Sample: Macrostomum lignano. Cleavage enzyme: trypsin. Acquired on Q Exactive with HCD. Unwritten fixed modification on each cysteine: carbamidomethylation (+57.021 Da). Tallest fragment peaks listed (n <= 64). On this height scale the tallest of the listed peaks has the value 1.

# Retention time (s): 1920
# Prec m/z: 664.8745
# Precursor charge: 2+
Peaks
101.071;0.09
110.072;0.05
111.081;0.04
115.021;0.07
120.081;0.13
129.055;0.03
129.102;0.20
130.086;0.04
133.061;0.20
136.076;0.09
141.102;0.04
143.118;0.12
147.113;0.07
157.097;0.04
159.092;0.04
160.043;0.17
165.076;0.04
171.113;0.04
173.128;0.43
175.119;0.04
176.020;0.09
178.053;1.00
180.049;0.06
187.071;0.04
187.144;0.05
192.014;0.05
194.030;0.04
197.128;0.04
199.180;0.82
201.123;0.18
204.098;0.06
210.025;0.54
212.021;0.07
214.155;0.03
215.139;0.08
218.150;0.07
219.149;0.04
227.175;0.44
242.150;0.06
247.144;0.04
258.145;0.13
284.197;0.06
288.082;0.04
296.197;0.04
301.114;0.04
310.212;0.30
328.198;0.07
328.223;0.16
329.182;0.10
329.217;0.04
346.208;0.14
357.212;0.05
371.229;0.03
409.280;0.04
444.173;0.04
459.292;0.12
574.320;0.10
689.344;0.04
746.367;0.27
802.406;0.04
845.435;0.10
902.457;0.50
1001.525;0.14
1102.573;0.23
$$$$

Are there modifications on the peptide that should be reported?
Modifications to report: none.

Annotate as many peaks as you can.
147.113 y1 +K; 218.150 y2 +A; 346.208 y3 +Q; 459.292 y4 +I; 574.320 y5 +D; 689.344 y6 +D; 746.367 y7 +G; 845.435 y8 +V; 902.457 y9 +G; 1001.525 y10 +V; 1102.573 y11 +T; 227.175 b2 +II; 328.223 b3 +T; 129.102 y1-H2O; 130.086 y1-NH3; 201.123 y2-NH3; 328.198 y3-H2O; 329.182 y3-NH3; 310.212 b3-H2O; 409.280 b4-H2O; 199.180 a2; 157.097 int VG; 187.144 int IT-CO; 197.128 int IT-H2O; 214.155 int IQ-CO; 215.139 int IT; 242.150 int IQ; 258.145 int TVG; 288.082 int GDD; 357.212 int TVGV; 371.229 int ITVG; 101.071 Q immonium

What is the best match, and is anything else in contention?
IITVGVGDDIQAK
Certainty: very high, 99%